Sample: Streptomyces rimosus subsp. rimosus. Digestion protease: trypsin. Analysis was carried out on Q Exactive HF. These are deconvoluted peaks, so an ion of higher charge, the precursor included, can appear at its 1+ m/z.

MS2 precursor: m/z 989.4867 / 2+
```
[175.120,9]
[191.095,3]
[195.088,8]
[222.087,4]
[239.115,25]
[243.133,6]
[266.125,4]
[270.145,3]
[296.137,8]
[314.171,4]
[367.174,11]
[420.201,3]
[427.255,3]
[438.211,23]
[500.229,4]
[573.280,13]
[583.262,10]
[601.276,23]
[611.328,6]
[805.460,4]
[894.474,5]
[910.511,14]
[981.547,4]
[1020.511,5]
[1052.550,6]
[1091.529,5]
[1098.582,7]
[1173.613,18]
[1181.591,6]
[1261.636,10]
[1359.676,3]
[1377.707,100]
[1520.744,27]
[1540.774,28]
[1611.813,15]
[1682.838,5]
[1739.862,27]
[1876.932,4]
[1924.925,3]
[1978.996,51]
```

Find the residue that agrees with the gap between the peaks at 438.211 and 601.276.
The residue matching the gap of 163.065 is tyrosine (Y), residue mass 163.063.

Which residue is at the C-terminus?
Arginine, symbol R.

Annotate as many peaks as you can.
* 175.12 = y1
* 195.09 = int(HG)
* 239.12 = b2
* 266.13 = int(HGA)
* 296.14 = b3
* 367.17 = b4
* 420.20 = b5-H2O
* 438.21 = b5
* 573.28 = a6
* 583.26 = b6-H2O
* 601.28 = b6
* 894.47 = y8
* 1052.55 = y10
* 1181.59 = y11
* 1377.71 = y13
* 1540.77 = y14
* 1611.81 = y15
* 1682.84 = y16
* 1739.86 = y17
* 1876.93 = y18

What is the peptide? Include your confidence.
THGAAYPVESAGFETTLAR
Match confidence: 99%
Could also be: none found